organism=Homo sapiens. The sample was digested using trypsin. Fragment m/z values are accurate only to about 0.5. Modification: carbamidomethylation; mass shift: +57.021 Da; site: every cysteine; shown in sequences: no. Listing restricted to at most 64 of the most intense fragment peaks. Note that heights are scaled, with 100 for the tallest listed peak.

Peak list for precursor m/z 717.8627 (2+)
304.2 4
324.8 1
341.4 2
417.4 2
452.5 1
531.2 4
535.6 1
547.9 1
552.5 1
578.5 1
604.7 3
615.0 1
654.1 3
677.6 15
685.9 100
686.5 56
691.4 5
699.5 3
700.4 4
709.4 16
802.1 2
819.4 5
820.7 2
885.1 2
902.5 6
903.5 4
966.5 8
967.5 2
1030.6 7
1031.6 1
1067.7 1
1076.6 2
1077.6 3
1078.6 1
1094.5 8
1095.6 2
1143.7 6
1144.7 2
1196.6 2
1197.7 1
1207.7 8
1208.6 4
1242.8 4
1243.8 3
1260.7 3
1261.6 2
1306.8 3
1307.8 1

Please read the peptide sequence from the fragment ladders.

The 2+ precursor at m/z 717.8627 corresponds to a neutral mass of 1433.711 Da.

From a start of water plus a proton (19.018), the y ions read from the C-terminal end:
y2 304.2: +285.2 = a gap (could be E + R, or V + W, in either order)
y3 417.4: +113.2 = L/I
y4 531.2: +113.8 = N
y5 691.4: +160.2 = C(+57.02)
y6 819.4: +128.0 = K/Q
y7 966.5: +147.1 = maybe F, or M(+15.99)
y8 1094.5: +128.0 = K/Q
y9 1207.7: +113.2 = L/I
y10 1306.8: +99.1 = V
Beyond the last y ion, up to the whole peptide (MH+): 127.9 = K/Q

Together the steps give (K/Q)VL(K/Q)[gap 147.1](K/Q)CNL[gap 285.2], with each open stretch written as its mass. Any L could be I.

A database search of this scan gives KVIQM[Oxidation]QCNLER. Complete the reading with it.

- M[Oxidation]: calculated 147.035, observed 147.1
- ER: calculated 285.144, observed 285.2
Its calculated mass is 1433.712 Da, and the precursor gives 1433.711.

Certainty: 0.99
Explained peaks:
1207.7  y9
1094.5  y8
966.5  y7
819.4  y6
691.4  y5
531.2  y4
304.2  y2
1242.8  b10-H2O
1208.6  y9 M+1
654.1  y10²⁺
1306.8  y10
1260.7  b10
1077.6  y8-NH3
604.7  y9²⁺
1095.6  y8 M+1
967.5  y7 M+1
417.4  y3
1261.6  b10 M+1
1078.6  y8-NH3 M+1
1307.8  y10 M+1